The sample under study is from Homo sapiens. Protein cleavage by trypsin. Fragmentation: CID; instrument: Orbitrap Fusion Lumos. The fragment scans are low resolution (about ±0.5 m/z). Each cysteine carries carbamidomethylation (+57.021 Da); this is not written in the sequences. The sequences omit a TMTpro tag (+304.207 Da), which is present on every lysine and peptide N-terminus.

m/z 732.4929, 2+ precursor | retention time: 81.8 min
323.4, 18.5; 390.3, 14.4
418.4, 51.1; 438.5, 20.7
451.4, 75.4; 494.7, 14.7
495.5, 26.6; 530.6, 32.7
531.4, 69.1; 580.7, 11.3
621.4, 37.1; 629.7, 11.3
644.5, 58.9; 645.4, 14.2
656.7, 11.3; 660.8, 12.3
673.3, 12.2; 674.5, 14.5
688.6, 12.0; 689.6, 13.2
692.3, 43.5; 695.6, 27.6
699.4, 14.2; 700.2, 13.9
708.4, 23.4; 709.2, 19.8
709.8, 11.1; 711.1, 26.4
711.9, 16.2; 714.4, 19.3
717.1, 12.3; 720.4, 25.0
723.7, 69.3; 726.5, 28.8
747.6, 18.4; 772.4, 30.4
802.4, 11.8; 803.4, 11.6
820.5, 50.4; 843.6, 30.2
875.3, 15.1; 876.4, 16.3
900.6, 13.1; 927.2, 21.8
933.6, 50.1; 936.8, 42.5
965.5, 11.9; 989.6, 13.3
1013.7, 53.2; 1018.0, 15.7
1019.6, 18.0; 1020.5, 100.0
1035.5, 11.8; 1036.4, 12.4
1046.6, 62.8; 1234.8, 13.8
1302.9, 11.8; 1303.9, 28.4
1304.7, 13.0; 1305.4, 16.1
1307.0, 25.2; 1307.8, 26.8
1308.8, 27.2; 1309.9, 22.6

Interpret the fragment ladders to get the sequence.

The precursor sits at m/z 732.4929 with charge 2+, so the neutral mass is 1462.971 Da.

Beginning at water plus a proton (19.018), read the y ions from the C-terminus:
y1 451.4: +432.4 = K(+304.21)
y3 621.4: +170.0 = possibly A + V, or G + L/I
y4 692.3: +70.9 = A
y5 820.5: +128.2 = Q
y6 933.6: +113.1 = L/I
y7 1046.6: +113.0 = L/I
The whole peptide (MH+) lies 417.4 above the last y ion, matching L/I with the terminal +304.21

b-ion ladder, read starting at the N-terminus, from a single proton (1.007):
b1 418.4: +417.4 = L/I with the terminal +304.21
b2 531.4: +113.0 = L/I
b3 644.5: +113.1 = L/I
b5 843.6: +199.1 = possibly A + Q
b6 900.6: +57.0 = G
b7 1013.7: +113.1 = L/I
Remaining mass between the last b ion and MH+ - H2O: 432.3 = K(+304.21)

Peptide: LIIQAGIK | calculated mass: 1462.973 Da. Telling L from I takes more than these masses.

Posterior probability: 99%
Fragment ions: 390.3 [a(1)]; 418.4 [b(1)]; 451.4 [y(1)]; 531.4 [b(2)]; 621.4 [y(3)]; 644.5 [b(3)]; 645.4 [b(3) M+1]; 692.3 [y(4)]; 723.7 [parent-H2O++]; 820.5 [y(5)]; 843.6 [b(5)]; 900.6 [b(6)]; 933.6 [y(6)]; 1013.7 [b(7)]; 1046.6 [y(7)]